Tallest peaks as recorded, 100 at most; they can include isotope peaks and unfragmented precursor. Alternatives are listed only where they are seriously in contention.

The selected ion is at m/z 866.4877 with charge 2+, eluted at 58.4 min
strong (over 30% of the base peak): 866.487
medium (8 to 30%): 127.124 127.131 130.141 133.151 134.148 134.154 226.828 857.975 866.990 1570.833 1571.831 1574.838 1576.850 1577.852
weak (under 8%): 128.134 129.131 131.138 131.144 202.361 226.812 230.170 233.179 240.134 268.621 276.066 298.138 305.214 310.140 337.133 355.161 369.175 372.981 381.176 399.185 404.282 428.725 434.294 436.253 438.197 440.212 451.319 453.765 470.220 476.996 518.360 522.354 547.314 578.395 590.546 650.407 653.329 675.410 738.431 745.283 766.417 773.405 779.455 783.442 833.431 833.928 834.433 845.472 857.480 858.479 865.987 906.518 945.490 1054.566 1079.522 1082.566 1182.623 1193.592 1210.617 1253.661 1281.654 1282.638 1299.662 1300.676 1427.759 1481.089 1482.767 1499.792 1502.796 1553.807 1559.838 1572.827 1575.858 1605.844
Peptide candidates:
1. (+304.21)-VRDMFEQAK(+304.21) | 99%
Theoretical neutral mass: 1730.9635 Da
Order not fixed by the main ion series: R2-D3, M4-F5
Annotated peaks: 451.319 y1, 522.354 y2, 779.455 y4, 404.282 b1, 675.410 b3, 1082.566 b6, 1210.617 b7, 1281.654 b8, 434.294 y1-NH3, 1193.592 b7-NH3, 1054.566 a6, 1182.623 a7, 1253.661 a8, 857.480 prec-H2O(2+), 857.975 prec-NH3(2+), 866.487 prec(2+), 305.214 whole tag, 127.124 reporter ion, 127.131 reporter ion, 128.134 reporter ion, 129.131 reporter ion, 130.141 reporter ion, 131.138 reporter ion, 131.144 reporter ion, 133.151 reporter ion, 134.148 reporter ion, 134.154 reporter ion, 858.479 prec-NH3(2+) iso1, 866.990 prec(2+) iso1

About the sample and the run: Proteins were digested with trypsin. The instrument was Orbitrap Fusion Lumos.